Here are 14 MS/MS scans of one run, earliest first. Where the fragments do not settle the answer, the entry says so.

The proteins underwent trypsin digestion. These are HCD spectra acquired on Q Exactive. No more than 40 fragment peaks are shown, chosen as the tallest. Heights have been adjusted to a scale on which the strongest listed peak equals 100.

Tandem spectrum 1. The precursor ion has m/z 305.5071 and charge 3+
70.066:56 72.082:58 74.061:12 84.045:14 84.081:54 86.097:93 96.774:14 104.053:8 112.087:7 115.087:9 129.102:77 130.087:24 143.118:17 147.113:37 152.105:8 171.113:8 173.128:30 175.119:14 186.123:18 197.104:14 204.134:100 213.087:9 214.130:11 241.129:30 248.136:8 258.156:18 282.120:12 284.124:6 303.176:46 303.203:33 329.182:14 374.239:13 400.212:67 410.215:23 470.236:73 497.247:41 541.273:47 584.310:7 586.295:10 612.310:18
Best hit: unassigned

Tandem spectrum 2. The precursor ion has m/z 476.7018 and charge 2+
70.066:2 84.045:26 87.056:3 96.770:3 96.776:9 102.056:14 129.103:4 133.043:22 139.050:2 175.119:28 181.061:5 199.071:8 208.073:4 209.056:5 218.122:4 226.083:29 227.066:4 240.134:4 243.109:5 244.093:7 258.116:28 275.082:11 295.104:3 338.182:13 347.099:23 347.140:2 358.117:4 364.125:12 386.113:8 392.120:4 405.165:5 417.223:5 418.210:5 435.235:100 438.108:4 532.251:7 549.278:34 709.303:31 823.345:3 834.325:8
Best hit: ENC[Carbamidomethyl]NPYR
Match confidence: 99%
Identified fragments:
70.066 2 imm. P
84.045 26 imm. E-H2O
87.056 3 imm. N
96.770 3 ?
96.776 9 ?
102.056 14 a1
129.103 4 ?
133.043 22 imm. C(cam)
139.050 2 ?
175.119 28 y1
181.061 5 ?
199.071 8 ?
208.073 4 ?
209.056 5 ?
218.122 4 ?
226.083 29 b2-H2O
227.066 4 b2-NH3
240.134 4 ?
243.109 5 ?
244.093 7 b2
258.116 28 ?
275.082 11 internal NC[Carbamidomethyl]
295.104 3 ?
338.182 13 y2
347.099 23 ?
347.140 2 ?
358.117 4 ?
364.125 12 ?
386.113 8 b3-H2O
392.120 4 ?
405.165 5 ?
417.223 5 y3-H2O
418.210 5 y3-NH3
435.235 100 y3
438.108 4 ?
532.251 7 y4-NH3
549.278 34 y4
709.303 31 y5
823.345 3 y6
834.325 8 ?

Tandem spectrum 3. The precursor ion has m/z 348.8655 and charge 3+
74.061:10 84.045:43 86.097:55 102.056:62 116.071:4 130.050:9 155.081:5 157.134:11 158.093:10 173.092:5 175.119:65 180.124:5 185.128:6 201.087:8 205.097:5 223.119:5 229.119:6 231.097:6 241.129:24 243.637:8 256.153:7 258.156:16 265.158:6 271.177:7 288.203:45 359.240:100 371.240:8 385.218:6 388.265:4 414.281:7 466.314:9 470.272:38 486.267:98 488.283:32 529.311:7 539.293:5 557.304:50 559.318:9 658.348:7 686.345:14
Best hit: TRLDAEAIR
Match confidence: 99%
Identified fragments:
74.061 10 a1
84.045 43 imm. E-H2O
86.097 55 imm. L/I
102.056 62 imm. E
116.071 4 ?
130.050 9 ?
155.081 5 ?
157.134 11 internal AI-CO
158.093 10 y1-NH3
173.092 5 internal AE-CO
175.119 65 y1
180.124 5 y3++
185.128 6 internal AI
201.087 8 internal AE
205.097 5 ?
223.119 5 ?
229.119 6 internal LD
231.097 6 ?
241.129 24 b2-NH3
243.637 8 b4++
256.153 7 ?
258.156 16 b2
265.158 6 ?
271.177 7 y2-NH3
288.203 45 y2
359.240 100 y3
371.240 8 b3
385.218 6 y7-H2O++
388.265 4 ?
414.281 7 ?
466.314 9 ?
470.272 38 y4-H2O
486.267 98 b4
488.283 32 y4
529.311 7 a5
539.293 5 b5-H2O
557.304 50 b5
559.318 9 y5
658.348 7 a6
686.345 14 b6

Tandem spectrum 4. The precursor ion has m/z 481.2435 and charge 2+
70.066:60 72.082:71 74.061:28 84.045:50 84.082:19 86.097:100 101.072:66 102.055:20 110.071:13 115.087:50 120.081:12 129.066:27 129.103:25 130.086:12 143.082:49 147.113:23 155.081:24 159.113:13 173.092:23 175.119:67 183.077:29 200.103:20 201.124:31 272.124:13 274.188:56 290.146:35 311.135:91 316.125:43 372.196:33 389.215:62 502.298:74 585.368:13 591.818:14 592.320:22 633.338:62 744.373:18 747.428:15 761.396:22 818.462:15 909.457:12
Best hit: EAQMLVDR
Match confidence: 99%
Identified fragments:
70.066 60 ?
72.082 71 imm. V
74.061 28 ?
84.045 50 imm. E-H2O
84.082 19 ?
86.097 100 imm. L/I
101.072 66 imm. Q
102.055 20 a1
110.071 13 ?
115.087 50 ?
120.081 12 ?
129.066 27 ?
129.103 25 ?
130.086 12 ?
143.082 49 ?
147.113 23 ?
155.081 24 ?
159.113 13 ?
173.092 23 a2
175.119 67 y1
183.077 29 b2-H2O
200.103 20 internal AQ
201.124 31 ?
272.124 13 ?
274.188 56 ?
290.146 35 y2
311.135 91 b3-H2O
316.125 43 ?
372.196 33 y6-H2O++
389.215 62 y3
502.298 74 y4
585.368 13 ?
591.818 14 ?
592.320 22 ?
633.338 62 y5
744.373 18 y6-NH3
747.428 15 ?
761.396 22 y6
818.462 15 ?
909.457 12 ?

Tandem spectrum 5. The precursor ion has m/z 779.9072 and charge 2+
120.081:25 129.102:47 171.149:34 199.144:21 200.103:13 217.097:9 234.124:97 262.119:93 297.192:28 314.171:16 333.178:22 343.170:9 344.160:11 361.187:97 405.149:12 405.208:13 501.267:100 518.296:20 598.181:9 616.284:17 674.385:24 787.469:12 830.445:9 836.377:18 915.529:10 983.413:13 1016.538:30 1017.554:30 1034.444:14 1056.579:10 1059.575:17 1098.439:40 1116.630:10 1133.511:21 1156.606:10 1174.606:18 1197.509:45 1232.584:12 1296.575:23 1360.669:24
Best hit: VVDADGSQLGVITRE
Match confidence: 99%
Identified fragments:
120.081 25 ?
129.102 47 ?
171.149 34 a2
199.144 21 b2
200.103 13 ?
217.097 9 ?
234.124 97 ?
262.119 93 ?
297.192 28 ?
314.171 16 b3
333.178 22 ?
343.170 9 ?
344.160 11 ?
361.187 97 ?
405.149 12 ?
405.208 13 y3
501.267 100 y4-NH3
518.296 20 y4
598.181 9 ?
616.284 17 ?
674.385 24 y6
787.469 12 y7
830.445 9 ?
836.377 18 ?
915.529 10 y8
983.413 13 ?
1016.538 30 ?
1017.554 30 ?
1034.444 14 ?
1056.579 10 ?
1059.575 17 y10
1098.439 40 ?
1116.630 10 ?
1133.511 21 ?
1156.606 10 y11-H2O
1174.606 18 y11
1197.509 45 ?
1232.584 12 ?
1296.575 23 ?
1360.669 24 y13

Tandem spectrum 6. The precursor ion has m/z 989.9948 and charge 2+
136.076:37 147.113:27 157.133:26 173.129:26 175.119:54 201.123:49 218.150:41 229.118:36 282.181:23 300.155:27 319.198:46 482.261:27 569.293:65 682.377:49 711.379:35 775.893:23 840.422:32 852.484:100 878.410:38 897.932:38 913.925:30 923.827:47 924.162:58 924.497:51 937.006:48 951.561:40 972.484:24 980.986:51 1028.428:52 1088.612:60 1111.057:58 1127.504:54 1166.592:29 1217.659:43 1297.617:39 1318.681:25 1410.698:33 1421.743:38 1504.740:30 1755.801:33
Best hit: ALDEEGFEHVGIISYTAK
Match confidence: 99%
Identified fragments:
136.076 37 imm. Y
147.113 27 y1
157.133 26 a2
173.129 26 ?
175.119 54 ?
201.123 49 y2-NH3
218.150 41 y2
229.118 36 internal LD
282.181 23 ?
300.155 27 b3
319.198 46 y3
482.261 27 y4
569.293 65 y5
682.377 49 y6
711.379 35 y13++
775.893 23 y14++
840.422 32 y15++
852.484 100 y8
878.410 38 ?
897.932 38 y16++
913.925 30 ?
923.827 47 ?
924.162 58 ?
924.497 51 ?
937.006 48 ?
951.561 40 y9
972.484 24 ?
980.986 51 parent-H2O++
1028.428 52 b9
1088.612 60 y10
1111.057 58 ?
1127.504 54 b10
1166.592 29 ?
1217.659 43 y11
1297.617 39 b12
1318.681 25 ?
1410.698 33 b13
1421.743 38 y13
1504.740 30 ?
1755.801 33 ?

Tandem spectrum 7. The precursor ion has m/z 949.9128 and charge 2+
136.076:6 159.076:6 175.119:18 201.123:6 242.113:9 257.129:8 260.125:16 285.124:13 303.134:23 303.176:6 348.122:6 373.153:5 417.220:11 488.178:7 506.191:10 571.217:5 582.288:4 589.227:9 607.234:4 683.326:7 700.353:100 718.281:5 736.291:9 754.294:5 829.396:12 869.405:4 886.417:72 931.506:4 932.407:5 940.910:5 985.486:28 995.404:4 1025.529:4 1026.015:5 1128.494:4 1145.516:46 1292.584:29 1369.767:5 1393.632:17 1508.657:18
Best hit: TGTMDTFC[Carbamidomethyl]VGEPWNQR
Match confidence: 99%
Identified fragments:
136.076 6 ?
159.076 6 b2
175.119 18 y1
201.123 6 ?
242.113 9 b3-H2O
257.129 8 ?
260.125 16 b3
285.124 13 ?
303.134 23 ?
303.176 6 y2
348.122 6 internal TMD
373.153 5 b4-H2O
417.220 11 y3
488.178 7 b5-H2O
506.191 10 b5
571.217 5 ?
582.288 4 ?
589.227 9 b6-H2O
607.234 4 b6
683.326 7 y5-NH3
700.353 100 y5
718.281 5 ?
736.291 9 b7-H2O
754.294 5 ?
829.396 12 y6
869.405 4 ?
886.417 72 y7
931.506 4 ?
932.407 5 ?
940.910 5 parent-H2O++
985.486 28 y8
995.404 4 b9-H2O
1025.529 4 ?
1026.015 5 ?
1128.494 4 y9-NH3
1145.516 46 y9
1292.584 29 y10
1369.767 5 ?
1393.632 17 y11
1508.657 18 y12

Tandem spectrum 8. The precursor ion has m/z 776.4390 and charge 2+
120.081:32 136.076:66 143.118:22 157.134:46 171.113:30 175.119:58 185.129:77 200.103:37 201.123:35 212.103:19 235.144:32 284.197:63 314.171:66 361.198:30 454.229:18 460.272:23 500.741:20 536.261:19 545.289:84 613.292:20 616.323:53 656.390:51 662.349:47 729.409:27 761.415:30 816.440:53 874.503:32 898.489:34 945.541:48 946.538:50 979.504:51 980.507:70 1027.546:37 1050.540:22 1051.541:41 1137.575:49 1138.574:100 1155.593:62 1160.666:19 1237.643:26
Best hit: GLLIQENQPVVWR
Match confidence: 99%
Identified fragments:
120.081 32 ?
136.076 66 ?
143.118 22 a2
157.134 46 ?
171.113 30 b2
175.119 58 y1
185.129 77 ?
200.103 37 ?
201.123 35 ?
212.103 19 ?
235.144 32 ?
284.197 63 b3
314.171 66 ?
361.198 30 y2
454.229 18 ?
460.272 23 y3
500.741 20 ?
536.261 19 ?
545.289 84 ?
613.292 20 ?
616.323 53 ?
656.390 51 y5
662.349 47 ?
729.409 27 ?
761.415 30 ?
816.440 53 ?
874.503 32 ?
898.489 34 y7
945.541 48 ?
946.538 50 ?
979.504 51 ?
980.507 70 ?
1027.546 37 ?
1050.540 22 ?
1051.541 41 ?
1137.575 49 y9-H2O
1138.574 100 y9-NH3
1155.593 62 y9
1160.666 19 ?
1237.643 26 ?

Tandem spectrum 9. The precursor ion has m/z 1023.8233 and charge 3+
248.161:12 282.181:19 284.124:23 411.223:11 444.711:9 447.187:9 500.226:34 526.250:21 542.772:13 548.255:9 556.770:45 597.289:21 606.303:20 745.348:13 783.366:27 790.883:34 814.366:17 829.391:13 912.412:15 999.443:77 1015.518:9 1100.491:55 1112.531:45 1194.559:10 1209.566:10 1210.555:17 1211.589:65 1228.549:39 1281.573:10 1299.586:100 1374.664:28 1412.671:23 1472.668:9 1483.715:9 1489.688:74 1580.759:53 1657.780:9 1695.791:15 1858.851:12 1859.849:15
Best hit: unknown

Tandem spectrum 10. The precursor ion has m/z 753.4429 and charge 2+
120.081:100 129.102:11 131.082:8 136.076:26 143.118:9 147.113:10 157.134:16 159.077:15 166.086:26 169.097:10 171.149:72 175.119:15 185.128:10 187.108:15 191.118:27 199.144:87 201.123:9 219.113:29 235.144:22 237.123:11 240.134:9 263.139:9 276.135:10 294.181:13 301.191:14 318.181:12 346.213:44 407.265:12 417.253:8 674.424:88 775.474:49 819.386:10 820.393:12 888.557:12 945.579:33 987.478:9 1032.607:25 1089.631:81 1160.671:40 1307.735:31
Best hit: VVFAGSGITPGLLFK
Match confidence: 99%
Identified fragments:
120.081 100 imm. F
129.102 11 y1-H2O
131.082 8 ?
136.076 26 ?
143.118 9 ?
147.113 10 y1
157.134 16 ?
159.077 15 ?
166.086 26 ?
169.097 10 ?
171.149 72 a2
175.119 15 ?
185.128 10 ?
187.108 15 ?
191.118 27 internal FA-CO
199.144 87 b2
201.123 9 ?
219.113 29 internal FA
235.144 22 ?
237.123 11 ?
240.134 9 ?
263.139 9 ?
276.135 10 internal FAG
294.181 13 y2
301.191 14 ?
318.181 12 internal VFA
346.213 44 b3
407.265 12 y3
417.253 8 b4
674.424 88 y6
775.474 49 y7
819.386 10 ?
820.393 12 ?
888.557 12 y8
945.579 33 y9
987.478 9 ?
1032.607 25 y10
1089.631 81 y11
1160.671 40 y12
1307.735 31 y13

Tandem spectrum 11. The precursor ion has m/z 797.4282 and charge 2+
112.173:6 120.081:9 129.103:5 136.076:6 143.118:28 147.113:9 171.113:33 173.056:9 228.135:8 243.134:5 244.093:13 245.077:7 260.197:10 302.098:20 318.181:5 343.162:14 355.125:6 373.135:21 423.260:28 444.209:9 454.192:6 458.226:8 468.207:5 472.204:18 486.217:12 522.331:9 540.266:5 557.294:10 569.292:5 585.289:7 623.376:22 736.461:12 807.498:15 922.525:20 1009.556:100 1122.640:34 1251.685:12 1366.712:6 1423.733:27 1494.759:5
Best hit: unassigned

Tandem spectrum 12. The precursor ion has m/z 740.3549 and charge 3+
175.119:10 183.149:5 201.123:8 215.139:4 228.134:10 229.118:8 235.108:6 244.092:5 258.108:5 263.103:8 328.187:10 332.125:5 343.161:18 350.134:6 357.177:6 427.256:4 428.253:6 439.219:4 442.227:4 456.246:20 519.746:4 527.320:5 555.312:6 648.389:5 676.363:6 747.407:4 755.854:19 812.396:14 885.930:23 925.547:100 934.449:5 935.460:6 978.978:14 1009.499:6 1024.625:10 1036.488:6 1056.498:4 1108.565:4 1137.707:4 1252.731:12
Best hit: FDSVFLGIETPDEASLETAR, carrying a sodium ion in place of a proton (+21.982 Da) at an undetermined site
Match confidence: 40%
Identified fragments:
175.119 10 y1
183.149 5 ?
201.123 8 ?
215.139 4 ?
228.134 10 ?
229.118 8 ?
235.108 6 a2
244.092 5 ?
258.108 5 ?
263.103 8 b2
328.187 10 ?
332.125 5 b3-H2O
343.161 18 ?
350.134 6 b3
357.177 6 ?
427.256 4 ?
428.253 6 ?
439.219 4 ?
442.227 4 ?
456.246 20 ?
519.746 4 ?
527.320 5 ?
555.312 6 ?
648.389 5 ?
676.363 6 y6
747.407 4 y7
755.854 19 y14++
812.396 14 y15++
885.930 23 y16++
925.547 100 ?
934.449 5 ?
935.460 6 y17++
978.978 14 y18++
1009.499 6 ?
1024.625 10 ?
1036.488 6 y19++
1056.498 4 ?
1108.565 4 ?
1137.707 4 ?
1252.731 12 ?

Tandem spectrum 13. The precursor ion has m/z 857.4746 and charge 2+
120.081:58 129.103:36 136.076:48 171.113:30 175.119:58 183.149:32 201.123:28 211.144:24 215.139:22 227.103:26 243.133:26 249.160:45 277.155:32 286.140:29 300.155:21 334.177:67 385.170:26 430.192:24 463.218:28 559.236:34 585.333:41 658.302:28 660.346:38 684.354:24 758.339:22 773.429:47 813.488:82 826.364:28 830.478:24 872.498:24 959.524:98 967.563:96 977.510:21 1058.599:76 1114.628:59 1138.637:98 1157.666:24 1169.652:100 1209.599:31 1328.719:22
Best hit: GDIVDVFPVSAELPVR isolated at M+1
Match confidence: 75%
Also possible: GLDLQIRGRSSQVER 5%
More than one peptide fits the precursor and some of the fragments.
Identified fragments for the first candidate:
120.081 58 imm. F
129.103 36 ?
136.076 48 ?
171.113 30 ?
175.119 58 y1
183.149 32 ?
201.123 28 ?
211.144 24 ?
215.139 22 ?
227.103 26 ?
243.133 26 ?
249.160 45 ?
277.155 32 ?
286.140 29 b3
300.155 21 ?
334.177 67 ?
385.170 26 ?
430.192 24 ?
463.218 28 ?
559.236 34 ?
585.333 41 ?
658.302 28 ?
660.346 38 ?
684.354 24 ?
758.339 22 ?
773.429 47 ?
813.488 82 ?
826.364 28 ?
830.478 24 ?
872.498 24 ?
959.524 98 ?
967.563 96 y9
977.510 21 ?
1058.599 76 ?
1114.628 59 y10
1138.637 98 ?
1157.666 24 ?
1169.652 100 ?
1209.599 31 ?
1328.719 22 y12

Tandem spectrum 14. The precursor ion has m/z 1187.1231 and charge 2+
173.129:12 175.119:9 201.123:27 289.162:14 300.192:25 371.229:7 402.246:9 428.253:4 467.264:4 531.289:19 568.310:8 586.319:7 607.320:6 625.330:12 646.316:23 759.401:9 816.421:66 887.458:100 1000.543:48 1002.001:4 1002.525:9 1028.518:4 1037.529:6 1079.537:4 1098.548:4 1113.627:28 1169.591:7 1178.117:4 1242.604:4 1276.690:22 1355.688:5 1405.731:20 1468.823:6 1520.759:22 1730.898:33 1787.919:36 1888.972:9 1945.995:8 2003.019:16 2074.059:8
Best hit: SLVAGGTGPLDEYLIAGLDEINR
Match confidence: 99%
Identified fragments:
173.129 12 a2
175.119 9 y1
201.123 27 b2
289.162 14 y2
300.192 25 b3
371.229 7 b4
402.246 9 y3
428.253 4 b5
467.264 4 b6-H2O
531.289 19 y4
568.310 8 b7-H2O
586.319 7 b7
607.320 6 ?
625.330 12 b8-H2O
646.316 23 y5
759.401 9 y6
816.421 66 y7
887.458 100 y8
1000.543 48 y9
1002.001 4 y19++
1002.525 9 ?
1028.518 4 y20-H2O++
1037.529 6 y20++
1079.537 4 b12-H2O
1098.548 4 ?
1113.627 28 y10
1169.591 7 ?
1178.117 4 parent-H2O++
1242.604 4 b13-H2O
1276.690 22 y11
1355.688 5 b14-H2O
1405.731 20 y12
1468.823 6 ?
1520.759 22 y13
1730.898 33 y15
1787.919 36 y16
1888.972 9 y17
1945.995 8 y18
2003.019 16 y19
2074.059 8 y20